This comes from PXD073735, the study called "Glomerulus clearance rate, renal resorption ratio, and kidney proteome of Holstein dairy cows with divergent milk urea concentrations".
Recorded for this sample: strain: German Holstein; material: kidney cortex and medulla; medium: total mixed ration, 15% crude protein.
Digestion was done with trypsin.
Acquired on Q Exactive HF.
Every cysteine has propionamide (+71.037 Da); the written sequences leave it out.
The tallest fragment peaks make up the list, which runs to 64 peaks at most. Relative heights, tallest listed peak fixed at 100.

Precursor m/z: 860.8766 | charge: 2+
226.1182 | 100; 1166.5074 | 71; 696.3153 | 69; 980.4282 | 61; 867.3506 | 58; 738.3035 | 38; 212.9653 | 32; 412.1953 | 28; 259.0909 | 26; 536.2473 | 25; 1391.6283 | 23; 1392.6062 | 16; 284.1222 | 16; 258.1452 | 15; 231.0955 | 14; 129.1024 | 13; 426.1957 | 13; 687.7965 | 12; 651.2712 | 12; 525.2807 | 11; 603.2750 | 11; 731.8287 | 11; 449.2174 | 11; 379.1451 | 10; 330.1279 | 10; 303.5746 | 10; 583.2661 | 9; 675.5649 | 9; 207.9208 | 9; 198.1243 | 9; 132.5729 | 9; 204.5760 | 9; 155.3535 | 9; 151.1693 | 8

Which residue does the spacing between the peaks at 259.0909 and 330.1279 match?
It works out to 71.0370, which fits alanine (A) (residue mass 71.0371).

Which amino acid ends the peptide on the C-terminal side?
K = lysine.

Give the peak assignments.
[(449.22, "y3 +CQK"), (536.25, "y4 +S"), (651.27, "y5 +D"), (738.30, "y6 +S"), (867.35, "y7 +E"), (980.43, "y8 +L"), (1166.51, "y9 +W"), (1391.63, "y11 +PQ"), (696.32, "y11++"), (731.83, "y12++ +A"), (259.09, "b2 +EE"), (330.13, "b3 +A"), (129.10, "y1-H2O"), (258.15, "y2-NH3"), (687.80, "y11-NH3++"), (231.10, "a2"), (198.12, "int(PQ-CO)"), (226.12, "int(PQ)"), (412.20, "int(PQW)"), (426.20, "int(EAPQ)"), (525.28, "int(PQWL)")]

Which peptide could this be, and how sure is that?
EEAPQWLESDSCQK
Assignment confidence: very strong, 99%
Alternative assignments: none

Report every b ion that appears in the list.
b2 and b3.

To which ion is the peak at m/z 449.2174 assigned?
At m/z 449.2174 the ion is y3, which denotes the last 3 residues (CQK), charge 1+.

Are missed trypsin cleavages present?
Missed sites: 0.

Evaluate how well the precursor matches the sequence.
Expected m/z 860.8778; deviation -1.4 ppm.